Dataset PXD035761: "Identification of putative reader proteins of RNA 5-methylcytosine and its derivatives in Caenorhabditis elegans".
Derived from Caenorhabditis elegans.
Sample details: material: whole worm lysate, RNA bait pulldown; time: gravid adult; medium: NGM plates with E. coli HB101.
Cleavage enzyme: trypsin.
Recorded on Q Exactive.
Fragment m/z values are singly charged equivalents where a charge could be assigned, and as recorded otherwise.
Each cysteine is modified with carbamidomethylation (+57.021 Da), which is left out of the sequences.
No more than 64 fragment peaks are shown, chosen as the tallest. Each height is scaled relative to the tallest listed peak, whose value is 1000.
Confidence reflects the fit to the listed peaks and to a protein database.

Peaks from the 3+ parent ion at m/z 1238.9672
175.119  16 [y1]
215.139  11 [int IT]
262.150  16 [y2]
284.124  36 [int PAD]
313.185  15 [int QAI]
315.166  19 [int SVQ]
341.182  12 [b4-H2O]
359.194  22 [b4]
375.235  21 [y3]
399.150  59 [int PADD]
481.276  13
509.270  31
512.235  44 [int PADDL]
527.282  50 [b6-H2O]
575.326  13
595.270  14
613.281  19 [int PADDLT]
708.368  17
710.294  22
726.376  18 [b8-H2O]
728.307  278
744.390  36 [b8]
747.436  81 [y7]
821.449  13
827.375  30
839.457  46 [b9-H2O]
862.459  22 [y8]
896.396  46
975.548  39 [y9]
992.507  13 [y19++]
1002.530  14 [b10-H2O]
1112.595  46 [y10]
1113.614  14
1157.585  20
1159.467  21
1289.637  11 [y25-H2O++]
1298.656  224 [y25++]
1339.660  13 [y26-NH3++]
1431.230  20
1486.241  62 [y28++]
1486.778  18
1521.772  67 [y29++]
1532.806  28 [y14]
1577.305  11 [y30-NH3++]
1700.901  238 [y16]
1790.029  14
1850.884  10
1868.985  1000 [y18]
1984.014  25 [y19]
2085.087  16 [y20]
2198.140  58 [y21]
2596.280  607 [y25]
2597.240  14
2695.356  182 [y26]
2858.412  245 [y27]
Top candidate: GSITSVQAIYVPADDLTDPAPATTFAHLDATTVLSR, probability 99%
Modified residues: none
Elemental formula: C164H260N42O56
Calculated monoisotopic mass: 3713.8788 Da
Precursor mass error: +0.3 ppm
Matched intensity: 85%
Backbone bonds with an ion: 19 of 35
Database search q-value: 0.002
Protein's organism: Caenorhabditis elegans